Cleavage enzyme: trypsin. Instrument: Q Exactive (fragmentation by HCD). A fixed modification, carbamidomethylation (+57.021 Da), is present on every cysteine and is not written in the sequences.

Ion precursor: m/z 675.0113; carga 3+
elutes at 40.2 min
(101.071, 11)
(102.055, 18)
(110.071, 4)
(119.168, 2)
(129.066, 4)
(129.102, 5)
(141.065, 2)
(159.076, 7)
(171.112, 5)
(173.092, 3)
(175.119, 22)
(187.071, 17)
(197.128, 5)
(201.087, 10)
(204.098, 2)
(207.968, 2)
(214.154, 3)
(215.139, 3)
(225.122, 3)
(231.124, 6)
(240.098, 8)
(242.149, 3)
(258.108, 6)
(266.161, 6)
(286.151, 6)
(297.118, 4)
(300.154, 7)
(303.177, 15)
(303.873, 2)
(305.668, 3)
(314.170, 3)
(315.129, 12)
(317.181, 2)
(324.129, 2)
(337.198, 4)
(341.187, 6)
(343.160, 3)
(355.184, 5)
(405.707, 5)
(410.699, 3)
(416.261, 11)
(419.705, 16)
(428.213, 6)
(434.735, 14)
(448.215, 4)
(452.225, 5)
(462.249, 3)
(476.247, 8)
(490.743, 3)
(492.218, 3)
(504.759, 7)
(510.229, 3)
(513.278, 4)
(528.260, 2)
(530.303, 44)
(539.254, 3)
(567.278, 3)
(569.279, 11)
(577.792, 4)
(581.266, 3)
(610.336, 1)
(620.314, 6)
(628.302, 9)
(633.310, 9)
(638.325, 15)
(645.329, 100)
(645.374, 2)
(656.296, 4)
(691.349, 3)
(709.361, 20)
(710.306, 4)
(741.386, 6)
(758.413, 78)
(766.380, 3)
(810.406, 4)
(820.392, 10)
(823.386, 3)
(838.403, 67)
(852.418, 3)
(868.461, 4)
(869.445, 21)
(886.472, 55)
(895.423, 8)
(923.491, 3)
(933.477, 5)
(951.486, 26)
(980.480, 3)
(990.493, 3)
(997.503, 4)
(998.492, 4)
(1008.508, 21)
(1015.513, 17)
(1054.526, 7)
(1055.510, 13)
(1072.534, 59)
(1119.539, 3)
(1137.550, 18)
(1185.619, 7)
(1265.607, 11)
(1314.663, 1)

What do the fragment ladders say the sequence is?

For the precursor at m/z 675.0113 in charge state 3+, the neutral mass is 2022.012 Da.

The y ions, taken from the C-terminus, build up from water plus a proton (19.018):
y1 175.119: +156.101 = R
y2 303.177: +128.058 = Q
y3 416.261: +113.084 = L/I
y4 530.303: +114.042 = N
y5 645.329: +115.026 = D
y6 758.413: +113.084 = L/I
y7 886.472: +128.059 = Q
y8 1015.513: +129.041 = E
y9 1072.534: +57.021 = G
y10 1185.619: +113.085 = L/I
y11 1314.663: +129.044 = E
Intact peptide (MH+) less the final y ion: 708.36 = a gap, left open

Take a proton (1.007) as the start and read the b series from the N-terminus:
b2 266.161: +265.154 = perhaps H + K (order unknown)
b3 337.198: +71.037 = A
b4 452.225: +115.027 = D
b5 539.254: +87.029 = S
b6 638.325: +99.071 = V
b7 709.361: +71.036 = A
b8 838.403: +129.042 = E
b9 951.486: +113.083 = L/I
b10 1008.508: +57.022 = G
b11 1137.550: +129.042 = E
b12 1265.607: +128.057 = Q

Reading, N- to C-terminus: (265.154 Da)ADSVAELGEQLDNLQR (unresolved stretches are given as masses). Any L could be I.

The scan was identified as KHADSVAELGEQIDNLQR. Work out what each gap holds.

265.154: KH, 265.154 by calculation
The whole peptide comes to 2022.013 Da, against 2022.012 measured.

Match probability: 99%
Peaks accounted for:
* 645.329 = y5
* 758.413 = y6
* 838.403 = b8
* 1072.534 = y9
* 886.472 = y7
* 530.303 = y4
* 951.486 = b9
* 175.119 = y1
* 869.445 = y7-NH3
* 1008.508 = b10
* 709.361 = b7
* 102.055 = imm(E)
* 1137.550 = b11
* 187.071 = AD internal
* 1015.513 = y8
* 419.705 = b8++
* 303.177 = y2
* 638.325 = b6
* 434.735 = y7-H2O++
* 1055.510 = y9-NH3
* 315.129 = GEQ internal
* 569.279 = b11++
* 101.071 = imm(Q)
* 1265.607 = b12
* 416.261 = y3
* 820.392 = b8-H2O
* 201.087 = AE internal
* 633.310 = b12++
* 628.302 = y5-NH3
* 476.247 = b9++
* 240.098 = EQ-H2O internal
* 1185.619 = y10
* 300.154 = VAE internal
* 504.759 = b10++
* 1054.526 = y9-H2O
* 159.076 = AD-CO internal
* 266.161 = b2
* 741.386 = y6-NH3
* 620.314 = b6-H2O
* 258.108 = EQ internal
* 428.213 = LGEQ internal
* 286.151 = y2-NH3
* 355.184 = b7++
* 452.225 = b4
* 933.477 = b9-H2O
* 171.112 = VA internal
* 337.198 = b3
* 868.461 = y7-H2O
* 513.278 = y4-NH3
* 110.071 = imm(H)
* 997.503 = y8-H2O
* 810.406 = a8
* 297.118 = GEQ-H2O internal
* 998.492 = y8-NH3
* 691.349 = b7-H2O
* 923.491 = a9
* 990.493 = b10-H2O
* 1119.539 = b11-H2O
* 539.254 = b5
* 410.699 = b8-H2O++
* 343.160 = IDN internal
* 214.154 = QI-CO internal
* 314.170 = AEL internal
* 242.149 = QI internal
* 852.418 = b16-NH3++
* 173.092 = AE-CO internal
* 324.129 = HAD internal
* 528.260 = y9-NH3++
* 1314.663 = y11